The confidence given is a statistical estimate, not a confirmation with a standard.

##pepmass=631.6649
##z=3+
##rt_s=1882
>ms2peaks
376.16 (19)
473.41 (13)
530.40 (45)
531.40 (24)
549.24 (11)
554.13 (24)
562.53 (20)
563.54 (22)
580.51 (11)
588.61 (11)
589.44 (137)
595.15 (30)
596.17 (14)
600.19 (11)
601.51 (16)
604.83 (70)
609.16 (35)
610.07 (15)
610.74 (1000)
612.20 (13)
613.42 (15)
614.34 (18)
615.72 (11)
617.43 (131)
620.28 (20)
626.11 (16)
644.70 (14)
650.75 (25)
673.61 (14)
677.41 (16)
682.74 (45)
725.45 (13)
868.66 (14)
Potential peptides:
  [TMT6plex]-TQLVTM[Oxidation]C[Carbamidomethyl]HM[Oxidation]GPK[TMT6plex] (0.90)
Calculated monoisotopic mass: 1891.9724 Da
Error: +0.3 ppm
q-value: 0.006
Protein match: Transcription elongation factor SPT6 (SUPT6H, Q7KZ85)
Residues: 1015-1026
Neutral mass: 1891.973 Da
Order not fixed by the main ion series: T1-H8, G10-K12
What each peak is:
  530.40 y3
  609.16 b8²⁺
  682.74 b9²⁺

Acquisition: Organism: Homo sapiens. Conditions of this sample: run type: fraction series; strain: Jurkat; material: cells; health: T-cell acute lymphoblastic leukemia cell line; time: 4 hours; tmt channels: vehicle (DMSO) x3, ALV1 1 µM, ALV2 1 µM; fraction: 15. Proteolytic enzyme: trypsin. Which instrument and fragmentation? Orbitrap Fusion Lumos and CID. The fragment scans are low resolution (about ±0.5 m/z).